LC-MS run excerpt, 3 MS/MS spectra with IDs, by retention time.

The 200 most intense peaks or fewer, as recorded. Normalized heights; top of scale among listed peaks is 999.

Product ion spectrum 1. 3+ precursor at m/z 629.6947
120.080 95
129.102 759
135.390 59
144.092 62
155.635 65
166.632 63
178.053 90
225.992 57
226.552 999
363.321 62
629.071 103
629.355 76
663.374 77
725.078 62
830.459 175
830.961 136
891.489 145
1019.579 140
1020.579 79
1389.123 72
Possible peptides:
* VKGVQENIKDLELVFR, probable, 90%
Backbone bonds with an ion: 4 of 15 | Neutral mass: 1886.062 Da
Assignments: 120.080 -> immonium F, 663.374 -> y5, 830.459 -> y14++, 830.961 -> y14++ iso1, 891.489 -> y7, 1019.579 -> y8, 1020.579 -> y8 iso1

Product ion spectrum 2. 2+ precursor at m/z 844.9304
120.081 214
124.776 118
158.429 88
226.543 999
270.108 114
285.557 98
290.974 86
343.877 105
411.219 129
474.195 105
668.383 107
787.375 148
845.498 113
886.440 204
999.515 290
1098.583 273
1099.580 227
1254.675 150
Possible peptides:
* EGTFGVVIVDNFYTK, probable, 90%
Backbone bonds with an ion: 6 of 14 | Neutral mass: 1687.846 Da
Assignments: 120.081 -> immonium F, 270.108 -> b3-H2O, 411.219 -> y3, 474.195 -> b5-H2O, 787.375 -> y6, 886.440 -> y7, 999.515 -> y8, 1098.583 -> y9, 1099.580 -> y9 iso1, 1254.675 -> y11

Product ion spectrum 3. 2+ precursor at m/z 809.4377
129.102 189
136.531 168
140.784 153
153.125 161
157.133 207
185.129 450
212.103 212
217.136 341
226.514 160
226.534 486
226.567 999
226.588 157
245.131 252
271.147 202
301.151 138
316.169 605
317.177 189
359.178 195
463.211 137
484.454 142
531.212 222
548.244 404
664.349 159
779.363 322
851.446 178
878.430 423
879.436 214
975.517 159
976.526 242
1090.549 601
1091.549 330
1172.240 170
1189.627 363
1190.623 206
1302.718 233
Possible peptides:
* LAMLVDGNWTISGIK, probable, 90%
Backbone bonds with an ion: 5 of 14 | Neutral mass: 1616.861 Da
Assignments: 129.102 -> y1-H2O, 157.133 -> a2, 185.129 -> b2, 316.169 -> b3, 975.517 -> y9, 1090.549 -> y10, 1091.549 -> y10 iso1, 1189.627 -> y11, 1190.623 -> y11 iso1, 1302.718 -> y12

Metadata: Species sampled: Fervidobacterium changbaicum. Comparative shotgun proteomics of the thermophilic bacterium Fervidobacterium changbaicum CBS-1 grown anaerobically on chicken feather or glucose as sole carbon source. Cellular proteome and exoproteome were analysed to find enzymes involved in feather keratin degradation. Recorded for this sample: strain: CBS-1; genome: CP026721. The peptides result from digestion with trypsin. Instrument of acquisition: Orbitrap Exploris 480.